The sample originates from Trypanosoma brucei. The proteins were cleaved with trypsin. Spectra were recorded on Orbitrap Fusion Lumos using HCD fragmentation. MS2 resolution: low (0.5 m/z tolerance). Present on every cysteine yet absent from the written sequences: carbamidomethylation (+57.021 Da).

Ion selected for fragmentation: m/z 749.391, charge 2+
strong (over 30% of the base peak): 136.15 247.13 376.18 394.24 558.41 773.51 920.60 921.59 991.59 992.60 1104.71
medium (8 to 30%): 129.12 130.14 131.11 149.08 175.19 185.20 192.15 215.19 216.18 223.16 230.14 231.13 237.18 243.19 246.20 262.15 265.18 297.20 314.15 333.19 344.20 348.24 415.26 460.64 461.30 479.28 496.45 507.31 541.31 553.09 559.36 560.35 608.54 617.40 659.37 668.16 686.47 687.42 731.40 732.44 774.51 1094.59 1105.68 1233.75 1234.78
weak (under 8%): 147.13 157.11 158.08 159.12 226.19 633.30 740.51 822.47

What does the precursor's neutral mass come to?
The m/z less the proton mass (1.00728), all multiplied by 2, is 1496.767 Da.

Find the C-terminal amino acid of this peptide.
R, that is, arginine.

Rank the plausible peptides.
#1 YTELAFSKPQASR, 99%

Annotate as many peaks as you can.
ion	m/z
y1+	175.19
y2+	262.15
y3+	333.19
y4+	461.30
y5+	558.41
y6+	686.47
y7+	773.51
y8+	920.60
y9+	991.59
y9++	496.45
y10+	1104.71
y10++	553.09
y11+	1233.75
y11++	617.40
y12++	668.16
b2+	265.18
b3+	394.24
b4+	507.31
y1-H2O+	157.11
y5-NH3+	541.31
b2-H2O+	247.13
b3-H2O+	376.18
b5-H2O+	560.35
a2+	237.18
a4+	479.28
p-H2O++	740.51
y5+ iso1	559.36
y6+ iso1	687.42
y7+ iso1	774.51
y8+ iso1	921.59
y9+ iso1	992.60
y10+ iso1	1105.68
y11+ iso1	1234.78

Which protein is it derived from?
ATP synthase subunit gamma, mitochondrial (ATPF1G, A0A161CFW5), residues 49 to 61 (other genes whose proteins hold it: 1).